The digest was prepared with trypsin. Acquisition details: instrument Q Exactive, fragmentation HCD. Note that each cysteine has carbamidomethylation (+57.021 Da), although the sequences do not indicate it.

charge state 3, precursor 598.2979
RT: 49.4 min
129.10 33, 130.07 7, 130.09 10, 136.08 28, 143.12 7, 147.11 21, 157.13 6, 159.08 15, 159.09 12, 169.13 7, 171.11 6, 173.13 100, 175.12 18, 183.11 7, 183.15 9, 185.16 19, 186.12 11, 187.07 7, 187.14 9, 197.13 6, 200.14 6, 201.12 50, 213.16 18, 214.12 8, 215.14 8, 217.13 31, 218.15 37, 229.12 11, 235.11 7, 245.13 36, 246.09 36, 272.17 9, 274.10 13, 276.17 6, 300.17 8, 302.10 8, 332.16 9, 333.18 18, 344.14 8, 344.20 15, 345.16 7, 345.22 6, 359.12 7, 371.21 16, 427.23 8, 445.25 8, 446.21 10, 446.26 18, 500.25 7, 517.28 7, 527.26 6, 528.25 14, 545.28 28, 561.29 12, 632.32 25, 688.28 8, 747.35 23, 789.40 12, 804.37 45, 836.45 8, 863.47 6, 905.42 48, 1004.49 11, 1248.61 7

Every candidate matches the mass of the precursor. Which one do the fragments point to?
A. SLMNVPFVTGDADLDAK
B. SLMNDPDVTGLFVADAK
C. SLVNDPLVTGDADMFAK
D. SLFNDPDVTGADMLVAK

Answer: A
Ion types: b and y; matched: 16 for A, 6 for B, 5 for C and 3 for D.

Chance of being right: 99%
Matched peaks: 147.11 = y1 +K; 218.15 = y2 +A; 333.18 = y3 +D; 446.26 = y4 +L; 561.29 = y5 +D; 632.32 = y6 +A; 747.35 = y7 +D; 804.37 = y8 +G; 905.42 = y9 +T; 1004.49 = y10 +V; 1248.61 = y12 +PF; 201.12 = b2 +SL; 332.16 = b3 +M; 446.21 = b4 +N; 545.28 = b5 +V; 789.40 = b7 +PF; 129.10 = y1-H2O; 130.09 = y1-NH3; 200.14 = y2-H2O; 183.11 = b2-H2O; 527.26 = b5-H2O; 528.25 = b5-NH3; 173.13 = a2; 517.28 = a5; 159.08 = int(TG); 169.13 = int(VP-CO); 186.12 = int(NV-CO); 187.07 = int(DA); 197.13 = int(VP); 214.12 = int(NV); 217.13 = int(PF-CO); 229.12 = int(DL); 245.13 = int(PF); 246.09 = int(MN); 274.10 = int(TGD); 302.10 = int(DAD); 344.14 = int(DLD); 344.20 = int(VPF); 345.16 = int(MNV); 359.12 = int(GDAD); 445.25 = int(PFVT)